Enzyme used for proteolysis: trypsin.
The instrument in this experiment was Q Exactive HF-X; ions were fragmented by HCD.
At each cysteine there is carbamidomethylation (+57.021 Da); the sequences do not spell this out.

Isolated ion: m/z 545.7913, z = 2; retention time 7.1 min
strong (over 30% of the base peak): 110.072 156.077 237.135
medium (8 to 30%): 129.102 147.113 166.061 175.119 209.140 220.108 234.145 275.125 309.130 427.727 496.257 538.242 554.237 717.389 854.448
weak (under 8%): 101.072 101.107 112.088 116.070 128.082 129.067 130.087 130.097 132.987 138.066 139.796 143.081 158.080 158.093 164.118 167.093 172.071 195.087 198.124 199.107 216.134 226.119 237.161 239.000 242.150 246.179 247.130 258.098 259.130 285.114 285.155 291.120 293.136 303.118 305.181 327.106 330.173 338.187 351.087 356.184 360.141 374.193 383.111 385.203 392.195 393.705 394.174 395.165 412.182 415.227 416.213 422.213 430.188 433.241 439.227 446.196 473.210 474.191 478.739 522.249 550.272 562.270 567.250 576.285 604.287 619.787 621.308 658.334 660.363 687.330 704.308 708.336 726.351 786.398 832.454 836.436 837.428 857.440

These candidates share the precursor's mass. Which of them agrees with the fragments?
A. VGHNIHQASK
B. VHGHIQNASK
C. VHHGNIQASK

Option C. b and y ion matches: 9 for A, 11 for B and 14 for C.

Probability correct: 0.99
Fragment matches: Imm-Q 101.072, Imm-K 101.107, Imm-H 110.072, y1-H2O+ 129.102, y1-NH3+ 130.087, y1+ 147.113, internal HG-CO 167.093, internal GN 172.071, internal HG 195.087, a2+ 209.140, y2-H2O+ 216.134, y2+ 234.145, b2+ 237.135, internal IQ 242.150, internal HH-CO 247.130, internal HH 275.125, internal GNI 285.155, y3+ 305.181, internal HGN 309.130, b3-H2O+ 356.184, b3+ 374.193, b7++ 393.705, y4-H2O+ 415.227, y4-NH3+ 416.213, internal HGNI 422.213, y8++ 427.727, y4+ 433.241, y9++ 496.257, y6+ 660.363, y7+ 717.389, b7+ 786.398, y8-H2O+ 836.436, y8-NH3+ 837.428, y8+ 854.448, b8+ 857.440